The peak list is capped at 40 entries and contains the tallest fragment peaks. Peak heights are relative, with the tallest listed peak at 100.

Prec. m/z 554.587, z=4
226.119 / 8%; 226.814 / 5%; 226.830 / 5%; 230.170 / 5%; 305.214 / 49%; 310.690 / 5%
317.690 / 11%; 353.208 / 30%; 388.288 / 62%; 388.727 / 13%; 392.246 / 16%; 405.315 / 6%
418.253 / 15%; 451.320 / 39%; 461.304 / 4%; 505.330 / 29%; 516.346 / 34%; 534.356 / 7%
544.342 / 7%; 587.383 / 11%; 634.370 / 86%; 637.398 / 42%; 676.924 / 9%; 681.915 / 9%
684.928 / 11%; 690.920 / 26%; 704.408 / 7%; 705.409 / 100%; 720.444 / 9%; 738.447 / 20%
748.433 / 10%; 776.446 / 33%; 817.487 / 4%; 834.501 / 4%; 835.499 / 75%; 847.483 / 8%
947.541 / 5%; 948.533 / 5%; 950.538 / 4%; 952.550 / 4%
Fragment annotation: 451.320 y1; 637.398 y2; 738.447 y3; 835.499 y4; 418.253 y4++; 684.928 y6++; 720.444 y7++; 392.246 b1; 505.330 b2; 634.370 b3; 705.409 b4; 776.446 b5; 847.483 b6; 948.533 b7; 690.920 b8++; 310.690 y2-NH3++; 817.487 y4-H2O; 681.915 b8-H2O++; 516.346 TK[TMTpro]-H2O internal; 534.356 TK[TMTpro] internal; 305.214 tag ion
Best hit: [TMTpro]-SLEAAATK[TMTpro]PTWK[TMTpro] (confident)
Modified residues: a TMTpro tag on the N-terminus, a TMTpro tag on K8 and a TMTpro tag on K12
Calculated mass: 2214.3194 Da
Intensity explained: 75%
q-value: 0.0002

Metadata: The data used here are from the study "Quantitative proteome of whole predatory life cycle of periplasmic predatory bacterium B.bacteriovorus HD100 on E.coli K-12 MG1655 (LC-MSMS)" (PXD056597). Source organism: Bdellovibrio bacteriovorus HD100. The sample: strain: HD100 and K-12 MG1655; material: cell pellet; genotype: wild type; medium: Ca/HEPES buffer. The digestion used trypsin. Analysis was carried out on Orbitrap Fusion Lumos.